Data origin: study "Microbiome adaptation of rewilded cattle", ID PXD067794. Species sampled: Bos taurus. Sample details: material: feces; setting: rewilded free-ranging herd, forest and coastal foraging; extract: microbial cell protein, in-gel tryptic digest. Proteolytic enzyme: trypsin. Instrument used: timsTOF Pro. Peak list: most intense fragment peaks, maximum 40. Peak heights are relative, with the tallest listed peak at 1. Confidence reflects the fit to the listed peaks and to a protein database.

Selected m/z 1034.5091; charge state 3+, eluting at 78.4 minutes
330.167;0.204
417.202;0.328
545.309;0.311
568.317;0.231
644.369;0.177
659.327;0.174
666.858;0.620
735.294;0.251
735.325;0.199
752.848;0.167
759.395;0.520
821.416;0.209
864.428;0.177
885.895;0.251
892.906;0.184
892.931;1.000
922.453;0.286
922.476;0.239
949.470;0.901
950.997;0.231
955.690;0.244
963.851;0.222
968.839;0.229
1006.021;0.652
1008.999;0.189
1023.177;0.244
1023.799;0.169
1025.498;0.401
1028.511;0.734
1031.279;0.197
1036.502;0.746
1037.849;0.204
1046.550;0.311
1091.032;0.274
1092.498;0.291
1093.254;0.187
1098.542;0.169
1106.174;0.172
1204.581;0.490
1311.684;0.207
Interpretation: SELSGNFEQVILGM[+15.9949]M[+15.9949]TPTVLYDVQELR [strong]
Theoretical neutral mass: 3100.5097 Da
Error: -1.4 ppm
Explained intensity: 53%
Backbone bonds with an ion: 12 of 26
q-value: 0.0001
Protein match: Annexin A4 (ANXA4, P13214)
Neutral mass: 3100.505 Da
Stretches of unproven order: S1-L3, G5-F7, E8-V10, M14-T16, P17-L20, Q24-R27
Annotation: {"y4": 545.309, "y5": 644.369, "y6": 759.395, "y7": 922.453, "y11++": 666.858, "y14++": 864.428, "y15++": 892.931, "y16++": 949.470, "y17++": 1006.021, "b3": 330.167, "b4": 417.202, "b7": 735.325, "b11": 1204.581, "y18-H2O++": 1046.550, "parent-H2O+++": 1028.511}